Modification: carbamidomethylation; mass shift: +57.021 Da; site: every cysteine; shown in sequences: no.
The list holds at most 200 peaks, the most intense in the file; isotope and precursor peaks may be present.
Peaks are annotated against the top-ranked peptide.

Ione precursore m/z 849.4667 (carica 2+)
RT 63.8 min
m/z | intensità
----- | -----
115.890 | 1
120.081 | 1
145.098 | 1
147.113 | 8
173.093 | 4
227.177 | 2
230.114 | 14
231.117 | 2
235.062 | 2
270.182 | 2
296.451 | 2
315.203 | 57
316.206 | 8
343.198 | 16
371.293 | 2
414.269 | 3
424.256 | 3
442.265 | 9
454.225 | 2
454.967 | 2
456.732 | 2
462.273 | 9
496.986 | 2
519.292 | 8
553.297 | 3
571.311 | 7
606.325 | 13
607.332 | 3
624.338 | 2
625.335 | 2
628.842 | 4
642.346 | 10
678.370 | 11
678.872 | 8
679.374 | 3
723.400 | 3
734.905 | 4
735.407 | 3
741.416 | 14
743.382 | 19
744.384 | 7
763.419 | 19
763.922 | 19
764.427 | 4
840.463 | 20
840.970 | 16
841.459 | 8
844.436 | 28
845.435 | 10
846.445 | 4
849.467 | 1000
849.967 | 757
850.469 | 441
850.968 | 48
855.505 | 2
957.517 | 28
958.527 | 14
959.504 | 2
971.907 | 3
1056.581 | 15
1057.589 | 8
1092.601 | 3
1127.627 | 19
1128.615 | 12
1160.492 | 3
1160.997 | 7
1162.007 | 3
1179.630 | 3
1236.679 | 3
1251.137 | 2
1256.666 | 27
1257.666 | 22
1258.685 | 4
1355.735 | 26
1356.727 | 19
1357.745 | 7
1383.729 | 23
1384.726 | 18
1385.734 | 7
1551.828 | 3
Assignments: 147.113 (y1 +K), 315.203 (y3 +PA), 462.273 (y4 +F), 519.292 (y5 +G), 606.325 (y6 +S), 743.382 (y7 +H), 844.436 (y8 +T), 957.517 (y9 +L), 1056.581 (y10 +V), 1127.627 (y11 +A), 1256.666 (y12 +E), 628.842 (y12 2+), 1355.735 (y13 +V), 678.370 (y13 2+), 734.905 (y14 2+ +I), 763.419 (y15 2+ +G), 173.093 (b2 +TA), 230.114 (b3 +G), 343.198 (b4 +I), 442.265 (b5 +V), 571.311 (b6 +E), 642.346 (b7 +A), 741.416 (b8 +V), 1092.601 (b11 +LTH), 1179.630 (b12 +S), 1236.679 (b13 +G), 1383.729 (b14 +F), 1551.828 (b16 +PA), 424.256 (b5-H2O), 553.297 (b6-H2O), 624.338 (b7-H2O), 723.400 (b8-H2O), 145.098 (a2), 414.269 (a5), 840.463 (p-H2O 2+), 849.467 (p 2+), 270.182 (internal GIV), 120.081 (imm. F), 231.117 (b3 isotope), 316.206 (y3 isotope), 607.332 (y6 isotope), 678.872 (y13 2+ isotope), 679.374 (y13 2+ 2nd isotope), 735.407 (y14 2+ isotope), 744.384 (y7 isotope), 763.922 (y15 2+ isotope), 764.427 (y15 2+ 2nd isotope), 840.970 (p-H2O 2+ isotope), 845.435 (y8 isotope), 846.445 (y8 2nd isotope), 849.967 (p 2+ isotope), 850.469 (p 2+ 2nd isotope), 850.968 (p 2+ 3rd isotope), 958.527 (y9 isotope), 1057.589 (y10 isotope), 1257.666 (y12 isotope), 1356.727 (y13 isotope), 1384.726 (b14 isotope), 1385.734 (b14 2nd isotope)
Likeliest peptide: TAGIVEAVLTHSGFPAK (prob. 99%)
PTMs: none
Elemental formula: C77H124N20O23
Monoisotopic mass: 1696.9148 Da
Cleavages seen: 14 of 16
Protein: Trafficking protein particle complex subunit 5 (TRAPPC5, Q8IUR0)
Protein's organism: Homo sapiens

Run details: Species: Homo sapiens. Precursors were fragmented using HCD.